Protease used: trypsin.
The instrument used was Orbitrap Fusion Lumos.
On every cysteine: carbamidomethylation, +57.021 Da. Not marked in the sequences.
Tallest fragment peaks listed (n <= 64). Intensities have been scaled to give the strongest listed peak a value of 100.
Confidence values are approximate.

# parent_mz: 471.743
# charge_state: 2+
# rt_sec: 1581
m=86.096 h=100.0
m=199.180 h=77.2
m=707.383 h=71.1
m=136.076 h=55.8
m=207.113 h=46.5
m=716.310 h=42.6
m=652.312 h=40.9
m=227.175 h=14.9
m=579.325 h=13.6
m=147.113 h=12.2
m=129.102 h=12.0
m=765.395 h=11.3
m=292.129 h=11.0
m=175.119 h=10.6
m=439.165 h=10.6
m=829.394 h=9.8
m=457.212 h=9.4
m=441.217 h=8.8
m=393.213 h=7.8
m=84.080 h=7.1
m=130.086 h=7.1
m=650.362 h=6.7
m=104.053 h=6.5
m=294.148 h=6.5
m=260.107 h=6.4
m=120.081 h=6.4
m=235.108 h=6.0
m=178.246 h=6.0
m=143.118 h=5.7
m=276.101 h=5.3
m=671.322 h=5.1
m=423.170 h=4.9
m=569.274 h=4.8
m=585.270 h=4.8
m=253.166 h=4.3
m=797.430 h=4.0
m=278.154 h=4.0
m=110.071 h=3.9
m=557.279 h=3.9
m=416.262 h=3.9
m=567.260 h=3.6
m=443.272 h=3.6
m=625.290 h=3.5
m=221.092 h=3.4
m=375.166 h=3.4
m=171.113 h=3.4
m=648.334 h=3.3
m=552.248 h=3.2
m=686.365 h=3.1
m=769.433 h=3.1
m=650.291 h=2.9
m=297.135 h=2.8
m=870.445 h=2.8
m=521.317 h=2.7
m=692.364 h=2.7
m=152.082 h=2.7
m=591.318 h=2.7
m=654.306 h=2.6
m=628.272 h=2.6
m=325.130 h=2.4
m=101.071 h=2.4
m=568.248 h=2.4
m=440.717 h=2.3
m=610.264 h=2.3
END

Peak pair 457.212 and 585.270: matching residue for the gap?
The two peaks differ by 128.058; this matches glutamine (Q), residue mass 128.059.

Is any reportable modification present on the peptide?
Yes. The peptide carries the following: oxidation on M6.

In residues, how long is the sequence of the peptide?
Number of residues: 7.

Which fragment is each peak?
y1 +K = 147.113, y2 +M(ox) = 294.148, y3 +Y = 457.212, y4 +Q = 585.270, y5 +M = 716.310, y6 +I = 829.394, b2 +LI = 227.175, y1-H2O = 129.102, y1-NH3 = 130.086, y3-CH4SO = 393.213, y4-H2O = 567.260, y4-NH3 = 568.248, y5-CH4SO = 652.312, y6-CH4SO = 765.395, a2 = 199.180, MQ internal = 260.107, MQY internal = 423.170, QYM(ox) internal = 439.165, imm. K-NH3 = 84.080, imm. L/I = 86.096, imm. Q = 101.071, imm. M = 104.053, imm. Y = 136.076

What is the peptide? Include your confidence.
LIMQYM(ox)K
Conf.: very likely, 95%
Another precursor seems to contribute: AYGAYQLR [z=2] - y1 = 175.119, b2 = 235.108, b3 = 292.129, y3 = 416.262, y4 = 579.325, y5 = 650.362, y6 = 707.383, y7 = 870.445